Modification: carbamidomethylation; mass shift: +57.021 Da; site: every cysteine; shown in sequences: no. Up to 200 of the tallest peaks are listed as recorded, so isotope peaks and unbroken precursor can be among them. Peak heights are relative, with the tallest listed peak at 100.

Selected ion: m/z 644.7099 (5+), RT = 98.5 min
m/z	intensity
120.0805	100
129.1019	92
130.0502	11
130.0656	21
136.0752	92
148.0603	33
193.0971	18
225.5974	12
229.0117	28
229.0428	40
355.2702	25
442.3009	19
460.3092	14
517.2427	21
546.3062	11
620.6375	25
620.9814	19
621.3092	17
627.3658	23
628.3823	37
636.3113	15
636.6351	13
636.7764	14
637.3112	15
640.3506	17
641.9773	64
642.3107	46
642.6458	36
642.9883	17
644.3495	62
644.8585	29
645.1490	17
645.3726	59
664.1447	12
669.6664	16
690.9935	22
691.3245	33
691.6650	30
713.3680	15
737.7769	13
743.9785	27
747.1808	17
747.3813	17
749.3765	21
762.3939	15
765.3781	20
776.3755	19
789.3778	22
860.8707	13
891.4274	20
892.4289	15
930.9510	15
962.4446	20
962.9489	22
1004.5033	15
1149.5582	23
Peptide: KLISWYDNEFGYSNRVVDLM(+15.99)AHMASKE
Assignment confidence: weak, 55%
Also possible: KLISWYDNEFGYSNRVVDLMAHM(+15.99)ASKE, very weak, 35%
Localization is not certain.
Observed mass: 3218.513 Da
Explained peaks for the leading candidate: 148.0603 is y1, 517.2427 is y9++, 962.4446 is y17++, 641.9773 is y17+++, 690.9935 is y18+++, 355.2702 is b3, 442.3009 is b4, 628.3823 is b5, 1149.5582 is b9, 130.0502 is y1-H2O, 130.0656 is y2-NH3++, 120.0805 is immonium F, 136.0752 is immonium Y, 642.3107 is y17+++ isotope, 642.6458 is y17+++ 2nd isotope, 691.3245 is y18+++ isotope, 691.6650 is y18+++ 2nd isotope, 962.9489 is y17++ isotope

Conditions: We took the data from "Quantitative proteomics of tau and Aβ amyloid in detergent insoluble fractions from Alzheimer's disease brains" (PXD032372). Organism: Homo sapiens. Recorded for this sample: material: frontal cortex; clinical group: Alzheimer's disease. Proteolysis was carried out with Lys-N. MS/MS on Orbitrap Eclipse, fragmentation by HCD.